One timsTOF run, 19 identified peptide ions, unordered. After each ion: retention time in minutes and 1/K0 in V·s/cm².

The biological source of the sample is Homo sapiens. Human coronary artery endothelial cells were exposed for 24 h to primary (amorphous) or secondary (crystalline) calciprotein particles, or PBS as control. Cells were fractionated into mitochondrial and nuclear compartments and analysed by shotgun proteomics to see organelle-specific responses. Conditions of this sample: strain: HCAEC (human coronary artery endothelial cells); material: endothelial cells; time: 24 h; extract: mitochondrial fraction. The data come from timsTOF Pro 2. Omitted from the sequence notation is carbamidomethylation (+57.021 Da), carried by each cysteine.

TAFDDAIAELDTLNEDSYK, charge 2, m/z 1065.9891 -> 1/K0 1.182, RT 48.3 min
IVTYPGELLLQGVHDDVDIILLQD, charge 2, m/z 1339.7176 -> 1/K0 1.372, RT 54.0 min
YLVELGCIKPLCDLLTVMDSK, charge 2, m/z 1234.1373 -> 1/K0 1.329, RT 52.3 min
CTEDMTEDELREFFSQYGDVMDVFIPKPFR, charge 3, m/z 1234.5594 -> 1/K0 1.275, RT 53.6 min
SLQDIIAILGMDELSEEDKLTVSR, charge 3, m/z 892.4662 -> 1/K0 1.093, RT 52.7 min
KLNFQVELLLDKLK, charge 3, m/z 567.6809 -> 1/K0 0.842, RT 42.9 min
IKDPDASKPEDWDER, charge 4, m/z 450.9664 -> 1/K0 0.778, RT 12.9 min
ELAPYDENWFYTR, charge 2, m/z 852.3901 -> 1/K0 1.053, RT 40.6 min
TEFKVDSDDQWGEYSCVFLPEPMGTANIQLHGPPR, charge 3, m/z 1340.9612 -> 1/K0 1.169, RT 46.3 min
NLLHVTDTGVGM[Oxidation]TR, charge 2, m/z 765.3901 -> 1/K0 1.016, RT 19.1 min
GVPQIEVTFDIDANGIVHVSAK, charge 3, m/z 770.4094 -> 1/K0 0.970, RT 47.0 min
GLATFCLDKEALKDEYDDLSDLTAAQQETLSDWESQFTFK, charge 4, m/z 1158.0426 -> 1/K0 1.109, RT 52.2 min
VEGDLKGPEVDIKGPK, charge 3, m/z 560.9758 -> 1/K0 0.820, RT 17.6 min
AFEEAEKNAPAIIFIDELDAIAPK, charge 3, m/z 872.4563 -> 1/K0 1.140, RT 52.2 min
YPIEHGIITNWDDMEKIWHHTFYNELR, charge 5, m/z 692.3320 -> 1/K0 0.944, RT 46.4 min
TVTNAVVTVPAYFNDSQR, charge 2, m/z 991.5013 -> 1/K0 1.146, RT 36.3 min
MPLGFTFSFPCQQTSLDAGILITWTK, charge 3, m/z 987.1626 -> 1/K0 1.181, RT 53.5 min
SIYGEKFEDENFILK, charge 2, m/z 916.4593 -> 1/K0 1.132, RT 34.7 min
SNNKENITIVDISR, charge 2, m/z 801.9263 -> 1/K0 1.015, RT 21.2 min